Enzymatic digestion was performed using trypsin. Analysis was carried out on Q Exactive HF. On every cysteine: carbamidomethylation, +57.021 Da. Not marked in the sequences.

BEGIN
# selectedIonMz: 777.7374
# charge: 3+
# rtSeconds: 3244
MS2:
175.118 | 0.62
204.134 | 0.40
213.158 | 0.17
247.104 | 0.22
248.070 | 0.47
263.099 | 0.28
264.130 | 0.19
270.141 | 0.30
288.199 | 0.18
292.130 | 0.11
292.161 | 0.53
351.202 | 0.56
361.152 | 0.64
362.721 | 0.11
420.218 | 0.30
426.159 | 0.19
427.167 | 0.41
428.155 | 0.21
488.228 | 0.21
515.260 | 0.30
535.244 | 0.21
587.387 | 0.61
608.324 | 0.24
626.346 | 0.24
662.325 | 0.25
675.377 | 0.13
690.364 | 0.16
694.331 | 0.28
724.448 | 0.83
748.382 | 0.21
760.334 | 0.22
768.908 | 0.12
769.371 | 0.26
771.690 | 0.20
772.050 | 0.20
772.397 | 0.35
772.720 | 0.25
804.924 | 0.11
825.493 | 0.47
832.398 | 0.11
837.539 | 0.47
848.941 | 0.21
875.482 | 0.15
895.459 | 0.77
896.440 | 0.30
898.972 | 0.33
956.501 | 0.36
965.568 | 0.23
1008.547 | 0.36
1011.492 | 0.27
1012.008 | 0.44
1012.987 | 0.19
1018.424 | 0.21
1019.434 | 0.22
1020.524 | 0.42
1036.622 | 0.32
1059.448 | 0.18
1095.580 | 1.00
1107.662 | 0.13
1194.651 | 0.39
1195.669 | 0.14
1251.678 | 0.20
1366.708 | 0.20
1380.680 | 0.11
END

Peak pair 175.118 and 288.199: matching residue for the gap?
The difference is 113.081, which corresponds to leucine or isoleucine (L/I), residue mass 113.084.

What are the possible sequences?
- YKQDTSLEDGSAAQLHSLVIR 0.99

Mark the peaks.
y1 at 175.118, y2 at 288.199, b2 at 292.161, y6^2 at 362.721, b3 at 420.218, b4 at 535.244, y5 at 587.387, y6 at 724.448, prec-NH3^3 at 772.050, y15^2 at 804.924, y7 at 837.539, y17^2 at 898.972, y18^2 at 956.501, y19-NH3^2 at 1012.008, y19^2 at 1020.524, y9 at 1036.622, y10 at 1107.662
Another precursor seems to contribute: SCLVSLGYSIGKDR (2+), giving b2 at 248.070, b3 at 361.152, y6 at 675.377, y8 at 895.459, y9 at 1008.547, y10 at 1095.580, b13 at 1380.680